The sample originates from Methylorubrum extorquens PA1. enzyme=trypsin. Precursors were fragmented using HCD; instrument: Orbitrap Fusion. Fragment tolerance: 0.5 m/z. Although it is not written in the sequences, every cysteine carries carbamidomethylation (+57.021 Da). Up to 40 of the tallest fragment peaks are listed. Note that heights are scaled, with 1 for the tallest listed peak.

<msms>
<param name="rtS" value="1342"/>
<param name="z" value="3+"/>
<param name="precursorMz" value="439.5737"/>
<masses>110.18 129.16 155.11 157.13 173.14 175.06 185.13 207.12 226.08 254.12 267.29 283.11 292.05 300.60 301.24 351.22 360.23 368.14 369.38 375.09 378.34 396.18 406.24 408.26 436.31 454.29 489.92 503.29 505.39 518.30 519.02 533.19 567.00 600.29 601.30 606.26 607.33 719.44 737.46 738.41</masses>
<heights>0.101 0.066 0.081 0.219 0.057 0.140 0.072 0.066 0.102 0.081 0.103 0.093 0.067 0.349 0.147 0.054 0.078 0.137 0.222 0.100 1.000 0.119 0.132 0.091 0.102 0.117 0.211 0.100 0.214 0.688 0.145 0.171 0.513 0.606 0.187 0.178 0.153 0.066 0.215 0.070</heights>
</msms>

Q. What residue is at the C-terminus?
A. It is arginine (R).

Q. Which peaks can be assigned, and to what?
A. 110.18 -> imm. H, 157.13 -> a2 or y1-18, 175.06 -> y1, 185.13 -> b2, 254.12 -> a3, 300.60 -> y5^2, 360.23 -> y6-18^2, 369.38 -> y6^2, 375.09 -> y3, 378.34 -> y11^3, 454.29 -> y8^2, 489.92 -> y9^2, 503.29 -> y4, 518.30 -> y10^2, 567.00 -> y11^2, 600.29 -> y5, 601.30 -> y5 isotope, 719.44 -> y6-18, 737.46 -> y6, 738.41 -> y6 isotope

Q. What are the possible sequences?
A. LAPGAGIHPQAER 99%

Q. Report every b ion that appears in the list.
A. b2.

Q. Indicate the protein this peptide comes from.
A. Bifunctional protein GlmU (glmU, A0AAX3WD48), residues 76 to 88 (not unique: other genes encoding it, 1).

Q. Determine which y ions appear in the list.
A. y1, y3, y4, y5, y6, y8, y9, y10 and y11.

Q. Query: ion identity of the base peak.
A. Peak m/z 378.34 -> y11^3: the last 11 residues (PGAGIHPQAER), charge 3+.